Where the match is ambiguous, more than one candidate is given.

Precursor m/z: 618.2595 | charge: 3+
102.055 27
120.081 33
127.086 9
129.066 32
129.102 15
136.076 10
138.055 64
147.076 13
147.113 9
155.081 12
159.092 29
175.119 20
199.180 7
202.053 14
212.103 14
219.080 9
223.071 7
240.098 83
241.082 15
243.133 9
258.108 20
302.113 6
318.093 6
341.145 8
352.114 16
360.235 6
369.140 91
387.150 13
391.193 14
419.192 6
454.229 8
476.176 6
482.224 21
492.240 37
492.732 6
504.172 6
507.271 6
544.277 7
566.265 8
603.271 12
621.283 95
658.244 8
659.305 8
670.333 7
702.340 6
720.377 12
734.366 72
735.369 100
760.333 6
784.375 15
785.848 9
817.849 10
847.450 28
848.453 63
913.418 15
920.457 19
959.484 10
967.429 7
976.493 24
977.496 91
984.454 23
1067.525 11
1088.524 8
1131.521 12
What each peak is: 147.11 = y1; 360.24 = y3; 507.27 = y4; 670.33 = y5; 784.38 = y6; 913.42 = y7; 984.45 = y8; 492.73 = y8^2; 1131.52 = y9; 566.27 = y9^2; 659.31 = y10^2; 760.33 = y12^2; 817.85 = y13^2; 219.08 = b2; 129.10 = y1-18; 720.38 = y6-64; 920.46 = y8-64; 967.43 = y8-17; 1067.53 = y9-64; 785.85 = y13-64^2; 155.08 = b2-64; 658.24 = b6-64; 102.06 = immonium E; 120.08 = immonium F; 136.08 = immonium Y; 159.09 = immonium W
Best hit: AM[+15.9949]DSDWFAENYM[+15.9949]GRK
Posterior probability: 99%
Error: +0.6 ppm
Share of listed intensity explained: 24%
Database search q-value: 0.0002
Protein: Trifunctional enzyme subunit beta, mitochondrial (HADHB, P55084)
Position in protein: 392-406
Organism: Homo sapiens
Neutral mass: 1851.757 Da
Order not shown by the fragments: A1-M2, S4-D5, G13-R14

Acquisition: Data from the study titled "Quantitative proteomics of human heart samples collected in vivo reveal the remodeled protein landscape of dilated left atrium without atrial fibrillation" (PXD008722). Organism: Homo sapiens. The sample: material: right atrium biopsy; clinical group: mitral valve regurgitation; fraction: 9. Enzyme: trypsin. Recorded with HCD fragmentation (instrument: Q Exactive).